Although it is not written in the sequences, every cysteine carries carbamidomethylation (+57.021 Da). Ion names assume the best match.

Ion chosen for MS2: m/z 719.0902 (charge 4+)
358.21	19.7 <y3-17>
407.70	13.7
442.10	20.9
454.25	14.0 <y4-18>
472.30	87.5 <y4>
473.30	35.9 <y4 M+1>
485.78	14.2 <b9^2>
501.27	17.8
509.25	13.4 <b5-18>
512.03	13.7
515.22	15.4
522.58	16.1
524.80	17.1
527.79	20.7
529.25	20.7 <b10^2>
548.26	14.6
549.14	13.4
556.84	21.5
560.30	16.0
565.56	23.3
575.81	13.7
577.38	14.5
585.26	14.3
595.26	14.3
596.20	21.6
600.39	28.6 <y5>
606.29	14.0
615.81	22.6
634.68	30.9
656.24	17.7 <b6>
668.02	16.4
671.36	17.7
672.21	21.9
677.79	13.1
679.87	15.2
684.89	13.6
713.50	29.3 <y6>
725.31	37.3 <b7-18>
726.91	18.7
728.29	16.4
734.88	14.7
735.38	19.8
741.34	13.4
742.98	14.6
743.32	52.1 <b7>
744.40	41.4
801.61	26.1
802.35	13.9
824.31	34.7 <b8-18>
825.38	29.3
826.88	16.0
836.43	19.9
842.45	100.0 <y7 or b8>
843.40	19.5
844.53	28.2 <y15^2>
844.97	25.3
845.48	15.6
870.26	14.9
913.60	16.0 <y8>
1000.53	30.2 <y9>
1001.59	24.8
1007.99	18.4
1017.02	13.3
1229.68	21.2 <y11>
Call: SSQSHESVQSESNEQTQSAELKPVEK (prob. 0.99)
PTMs: none
Chemical formula: C116H189N35O50
Calculated monoisotopic mass: 2872.3323 Da
Precursor error: -0.2 ppm
Bond coverage: 11 of 25
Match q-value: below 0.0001
From protein: Translation initiation factor IF-2 (infB, Q10XM3)
Protein's organism: Trichodesmium erythraeum

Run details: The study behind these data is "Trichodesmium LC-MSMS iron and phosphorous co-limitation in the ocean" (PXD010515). Species sampled: Trichodesmium erythraeum IMS101. Recorded for this sample: strain: IMS101. Proteins were proteolysed with trypsin. Which instrument? Orbitrap Fusion. Fragment m/z values are accurate only to about 0.5.